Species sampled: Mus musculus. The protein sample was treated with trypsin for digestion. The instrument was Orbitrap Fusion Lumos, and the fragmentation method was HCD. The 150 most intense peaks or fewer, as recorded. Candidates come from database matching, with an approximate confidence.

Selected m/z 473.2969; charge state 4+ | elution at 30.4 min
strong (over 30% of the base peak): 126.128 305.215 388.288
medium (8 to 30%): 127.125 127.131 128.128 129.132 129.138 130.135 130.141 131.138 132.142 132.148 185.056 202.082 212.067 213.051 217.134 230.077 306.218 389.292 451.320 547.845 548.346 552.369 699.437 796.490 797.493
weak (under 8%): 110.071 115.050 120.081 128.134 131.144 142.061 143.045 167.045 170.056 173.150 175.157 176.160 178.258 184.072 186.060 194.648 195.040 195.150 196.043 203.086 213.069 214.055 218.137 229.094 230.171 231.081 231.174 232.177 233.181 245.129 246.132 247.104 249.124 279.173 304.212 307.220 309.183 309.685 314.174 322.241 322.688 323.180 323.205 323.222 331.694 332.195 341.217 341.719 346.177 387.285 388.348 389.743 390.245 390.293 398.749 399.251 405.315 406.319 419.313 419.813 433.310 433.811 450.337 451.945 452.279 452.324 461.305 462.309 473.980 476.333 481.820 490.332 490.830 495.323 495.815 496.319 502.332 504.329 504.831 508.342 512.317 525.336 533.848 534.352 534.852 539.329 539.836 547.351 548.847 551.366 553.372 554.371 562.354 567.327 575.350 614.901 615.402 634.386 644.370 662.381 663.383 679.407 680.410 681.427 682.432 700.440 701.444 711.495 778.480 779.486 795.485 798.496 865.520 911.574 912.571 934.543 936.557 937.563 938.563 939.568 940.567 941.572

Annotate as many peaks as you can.
immonium F = 120.081; reporter = 126.128; reporter = 127.125; reporter = 127.131; reporter = 128.128; reporter = 128.134; reporter = 129.132; reporter = 129.138; reporter = 130.135; reporter = 130.141; reporter = 131.138; reporter = 131.144; reporter = 132.142; reporter = 132.148; a2 = 202.082; a2+i = 203.086; b2-H2O = 212.067; b2-NH3 = 213.051; b2-H2O+i = 213.069; b2-NH3+i = 214.055; b2 = 230.077; b2+i = 231.081; tag ion = 305.215; tag ion+i = 306.218; tag ion+2i = 307.220; b3-H2O^2 = 322.688; b3-NH3^2 = 323.180; b3^2 = 331.694; b3^2+i = 332.195; y3-H2O^2 = 341.217; y3-H2O^2+i = 341.719; int(PFT) = 346.177; y4-H2O^2 = 389.743; y4-H2O^2+i = 390.245; y4^2 = 398.749; y4^2+i = 399.251; y1-H2O = 433.310; y1 = 451.320; y1+i = 452.324; b4-NH3^2 = 539.329; b4-NH3^2+i = 539.836; b4^2 = 547.845; b4^2+i = 548.346; b4^2+2i = 548.847; y2 = 552.369; y2+i = 553.372; y2+2i = 554.371; y5^2 = 614.901; y5^2+i = 615.402; a3 = 634.386; b3-H2O = 644.370; b3 = 662.381; b3+i = 663.383; y3-H2O = 681.427; y3-H2O+i = 682.432; y3 = 699.437; y3+i = 700.440; y3+2i = 701.444; y4-H2O = 778.480; y4-H2O+i = 779.486; y4 = 796.490; y4+i = 797.493; y4+2i = 798.496

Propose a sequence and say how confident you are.
DNK(tmtpro)K(tmtpro)PFTK(tmtpro), confident, 99%